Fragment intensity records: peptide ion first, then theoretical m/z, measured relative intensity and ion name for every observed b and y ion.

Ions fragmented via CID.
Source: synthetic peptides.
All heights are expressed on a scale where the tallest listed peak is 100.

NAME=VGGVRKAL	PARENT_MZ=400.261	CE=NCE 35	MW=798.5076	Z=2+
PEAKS
(132.10,4%) y1
(157.10,7%) b2
(203.14,6%) y2
(214.12,2%) b3
(299.20,4%) b6^2+
(313.19,3%) b4
(322.22,31%) y6^2+
(331.23,2%) y3
(334.71,54%) b7^2+
(350.73,100%) y7^2+
(469.29,4%) b5
(487.34,7%) y4
(586.40,2%) y5
(597.38,16%) b6
(643.42,13%) y6
(668.42,5%) b7
(700.45,24%) y7
$$$$

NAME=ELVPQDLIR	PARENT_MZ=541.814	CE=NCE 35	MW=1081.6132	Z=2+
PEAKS
(175.12,2%) y1
(243.13,15%) b2
(288.20,3%) y2
(342.20,15%) b3
(371.22,100%) y6^2+
(401.29,2%) y3
(420.75,10%) y7^2+
(516.31,4%) y4
(644.37,2%) y5
(741.43,74%) y6
(840.49,8%) y7
$$$$

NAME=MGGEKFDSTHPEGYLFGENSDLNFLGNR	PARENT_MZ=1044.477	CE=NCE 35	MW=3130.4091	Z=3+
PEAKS
(346.18,9%) y3
(375.13,4%) b4
(459.27,8%) y4
(503.23,4%) b5
(545.73,4%) b10^2+
(594.26,1%) b11^2+
(606.34,11%) y5
(639.81,1%) y11^2+
(650.30,7%) b6
(658.78,11%) b12^2+
(668.32,1%) y12^2+
(687.29,8%) b13^2+
(720.38,18%) y6
(741.85,2%) y13^2+
(765.32,21%) b7
(768.82,22%) b14^2+
(798.39,3%) y14^2+
(825.37,37%) b15^2+
(833.46,37%) y7
(852.36,4%) b8
(879.93,2%) y15^2+
(898.90,44%) b16^2+
(908.44,3%) y16^2+
(927.41,9%) b17^2+
(948.49,16%) y8
(953.40,9%) b9
(972.96,4%) y17^2+
(991.93,31%) b18^2+
(1021.48,100%) y18^2+
(1035.52,14%) y9
(1090.46,81%) b10
(1092.47,21%) b20^2+
(1140.54,5%) y20^2+
(1149.56,43%) y10
(1184.05,31%) y21^2+
(1187.52,2%) b11
(1206.53,17%) b22^2+
(1241.57,15%) y22^2+
(1263.55,17%) b23^2+
(1278.61,15%) y11
(1315.10,28%) y23^2+
(1316.56,14%) b12
(1335.63,62%) y12
(1373.58,2%) b13
(1379.15,5%) y24^2+
(1393.62,20%) b25^2+
(1422.13,6%) b26^2+
(1472.18,1%) y26^2+
(1479.16,3%) b27^2+
(1482.70,36%) y13
(1500.69,2%) y27^2+
(1536.64,4%) b14
(1595.78,13%) y14
(1649.73,4%) b15
(1758.84,4%) y15
(1796.79,3%) b16
(1815.87,6%) y16
$$$$

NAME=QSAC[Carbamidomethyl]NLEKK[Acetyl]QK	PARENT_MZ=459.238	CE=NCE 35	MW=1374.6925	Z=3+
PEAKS
(147.11,2%) y1
(216.10,1%) b2
(275.17,4%) y2
(287.14,28%) b3
(351.71,11%) y5^2+
(408.25,18%) y6^2+
(445.28,9%) y3
(447.17,93%) b4
(465.27,39%) y7^2+
(466.22,21%) b8^2+
(545.29,100%) y8^2+
(551.27,3%) b9^2+
(573.37,11%) y4
(580.81,47%) y9^2+
(615.30,10%) b10^2+
(624.32,11%) y10^2+
(702.41,6%) y5
(803.34,1%) b7
(931.43,2%) b8
$$$$

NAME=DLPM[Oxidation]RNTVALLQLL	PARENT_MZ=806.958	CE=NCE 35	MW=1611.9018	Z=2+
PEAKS
(373.24,2%) y3
(486.33,8%) y4
(507.76,2%) b9^2+
(564.30,14%) b10^2+
(570.86,4%) y10^2+
(599.41,3%) y5
(620.84,14%) b11^2+
(629.31,5%) b5
(670.45,7%) y6
(684.87,44%) b12^2+
(692.90,28%) y12^2+
(741.41,100%) b13^2+
(743.35,3%) b6
(749.44,3%) y13^2+
(769.52,9%) y7
(844.40,4%) b7
(870.57,3%) y8
(943.47,14%) b8
(1014.50,11%) b9
(1127.59,24%) b10
(1240.67,24%) b11
(1368.73,3%) b12
(1384.80,1%) y12
$$$$

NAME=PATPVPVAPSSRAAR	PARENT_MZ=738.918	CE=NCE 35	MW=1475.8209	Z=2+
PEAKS
(246.16,2%) y2
(270.14,16%) b3
(317.19,5%) y3
(367.20,4%) b4
(372.71,2%) y7^2+
(408.23,2%) y8^2+
(457.76,1%) y9^2+
(466.27,17%) b5
(473.29,3%) y4
(506.29,67%) y10^2+
(555.82,3%) y11^2+
(560.33,2%) y5
(563.32,3%) b6
(580.82,3%) b12^2+
(604.35,100%) y12^2+
(616.34,5%) b13^2+
(647.36,14%) y6
(651.86,3%) b14^2+
(654.87,30%) y13^2+
(662.39,5%) b7
(690.39,15%) y14^2+
(733.42,4%) b8
(744.41,4%) y7
(815.45,15%) y8
(830.48,2%) b9
(914.52,6%) y9
(917.51,3%) b10
(1004.54,2%) b11
(1011.57,73%) y10
(1110.64,4%) y11
(1160.64,4%) b12
(1207.69,15%) y12
(1231.68,2%) b13
(1302.72,25%) b14
$$$$